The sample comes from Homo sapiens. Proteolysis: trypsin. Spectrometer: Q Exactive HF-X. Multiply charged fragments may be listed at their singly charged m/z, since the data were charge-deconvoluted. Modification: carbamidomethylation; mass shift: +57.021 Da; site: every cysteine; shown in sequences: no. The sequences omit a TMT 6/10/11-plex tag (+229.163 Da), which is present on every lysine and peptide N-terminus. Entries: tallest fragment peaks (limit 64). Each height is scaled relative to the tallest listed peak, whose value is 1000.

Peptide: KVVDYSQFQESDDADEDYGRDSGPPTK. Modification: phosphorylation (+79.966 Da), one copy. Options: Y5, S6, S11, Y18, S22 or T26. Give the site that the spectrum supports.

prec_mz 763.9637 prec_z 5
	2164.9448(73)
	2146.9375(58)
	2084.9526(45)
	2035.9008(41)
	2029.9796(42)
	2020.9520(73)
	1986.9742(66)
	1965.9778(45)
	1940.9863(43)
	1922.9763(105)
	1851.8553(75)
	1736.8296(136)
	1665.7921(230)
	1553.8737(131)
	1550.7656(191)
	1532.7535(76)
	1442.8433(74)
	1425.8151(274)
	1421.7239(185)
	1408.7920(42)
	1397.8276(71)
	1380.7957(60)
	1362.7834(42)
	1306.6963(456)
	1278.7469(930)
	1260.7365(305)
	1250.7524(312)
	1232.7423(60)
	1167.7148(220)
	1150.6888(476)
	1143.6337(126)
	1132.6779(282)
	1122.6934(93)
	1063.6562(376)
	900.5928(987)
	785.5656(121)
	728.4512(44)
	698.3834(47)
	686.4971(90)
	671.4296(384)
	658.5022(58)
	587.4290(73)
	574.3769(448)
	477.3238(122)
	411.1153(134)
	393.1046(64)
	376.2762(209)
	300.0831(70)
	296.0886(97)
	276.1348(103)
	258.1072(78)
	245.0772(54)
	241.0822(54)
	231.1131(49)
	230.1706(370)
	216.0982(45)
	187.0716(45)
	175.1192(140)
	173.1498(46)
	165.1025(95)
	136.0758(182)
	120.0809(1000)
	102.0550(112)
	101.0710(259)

Position of the modification: S11. Written out: KVVDYSQFQES(+79.97)DDADEDYGRDSGPPTK. Evidence: b6 at 1150.6888, b7 at 1278.7469 and b8 at 1425.8151. Fits S11. Does not fit S6. Ion(s) b5 at 1063.6562, b6 at 1150.6888 and b7 at 1278.7469: match for S11, no match for Y5. Localization to S11 is in line with y10 at 1306.6963, y12 at 1550.7656 and y13 at 1665.7921; localization to Y18 is not.

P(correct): 0.99
Annotation: 101.0710 [imm(Q)] | 102.0550 [imm(E)] | 120.0809 [imm(F)] | 136.0758 [imm(Y)] | 187.0716 [int. DA] | 216.0982 [int. SQ] | 230.1706 [cleaved tag] | 245.0772 [int. DE] | 258.1072 [int. QE] | 276.1348 [int. QF] | 376.2762 [y1] | 477.3238 [y2] | 574.3769 [y3] | 587.4290 [b1] | 658.5022 [a2] | 671.4296 [y4] | 686.4971 [b2] | 728.4512 [y5] | 785.5656 [b3] | 900.5928 [b4] | 1063.6562 [b5] | 1122.6934 [a6] | 1132.6779 [b6-H2O] | 1143.6337 [y9] | 1150.6888 [b6] | 1250.7524 [a7] | 1260.7365 [b7-H2O] | 1278.7469 [b7] | 1306.6963 [y10] | 1397.8276 [a8] | 1408.7920 [b8-NH3] | 1421.7239 [y11] | 1425.8151 [b8] | 1532.7535 [y12-H2O] | 1550.7656 [y12] | 1553.8737 [b9] | 1665.7921 [y13] | 1736.8296 [y14] | 1851.8553 [y15] | 2035.9008 [y17-H3PO4] | 2164.9448 [y18-H3PO4]